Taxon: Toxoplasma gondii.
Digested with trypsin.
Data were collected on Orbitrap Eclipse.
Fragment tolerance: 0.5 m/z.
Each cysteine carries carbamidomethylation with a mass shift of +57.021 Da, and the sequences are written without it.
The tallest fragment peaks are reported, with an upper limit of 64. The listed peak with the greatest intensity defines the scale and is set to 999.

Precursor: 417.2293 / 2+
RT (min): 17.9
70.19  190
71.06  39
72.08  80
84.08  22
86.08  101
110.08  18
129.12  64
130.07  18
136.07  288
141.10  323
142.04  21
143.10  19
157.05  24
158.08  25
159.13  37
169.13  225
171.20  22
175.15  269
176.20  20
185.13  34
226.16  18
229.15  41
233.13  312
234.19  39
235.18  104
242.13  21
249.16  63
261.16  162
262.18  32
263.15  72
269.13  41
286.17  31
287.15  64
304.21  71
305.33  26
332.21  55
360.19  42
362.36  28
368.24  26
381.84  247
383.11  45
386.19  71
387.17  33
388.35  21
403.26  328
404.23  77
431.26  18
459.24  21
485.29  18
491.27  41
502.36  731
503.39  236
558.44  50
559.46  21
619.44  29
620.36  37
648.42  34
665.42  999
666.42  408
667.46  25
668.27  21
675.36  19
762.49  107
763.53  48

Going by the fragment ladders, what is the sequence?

The neutral mass of the precursor (m/z 417.2293, 2+) is 832.444 Da.

Take water plus a proton (19.018) as the start and read the y series from the C-terminus:
y1 175.15: +156.13 = R
y3 403.26: +228.11 = possibly D + L/I, or E + V, or M + P, or N + N
y4 502.36: +99.10 = V
y5 665.42: +163.06 = Y
y6 762.49: +97.07 = P
MH+ exceeds the last y ion by 70.96, corresponding to A

b ions: N-terminus first, starting mass one proton (1.007):
b2 169.13: +168.12 = possibly A + P
b3 332.21: +163.08 = Y
b4 431.26: +99.05 = V
MH+ - H2O - last b ion: 384.18 = a gap of unknown composition

These steps get as far as APYV(228.11 Da)R, leaving the gaps open.

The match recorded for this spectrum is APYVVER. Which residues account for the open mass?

228.11 = VE (calculated 228.111)
Calculated mass 832.444 Da; observed 832.444 Da.

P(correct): 99%
What each peak is: 70.19 immonium P, 72.08 immonium V, 136.07 immonium Y, 141.10 a2, 169.13 b2, 175.15 y1, 286.17 y2-H2O, 287.15 y2-NH3, 332.21 b3, 381.84 y6++, 403.26 y3, 404.23 y3 isotope, 431.26 b4, 485.29 y4-NH3, 502.36 y4, 503.39 y4 isotope, 648.42 y5-NH3, 665.42 y5, 666.42 y5 isotope, 762.49 y6, 763.53 y6 isotope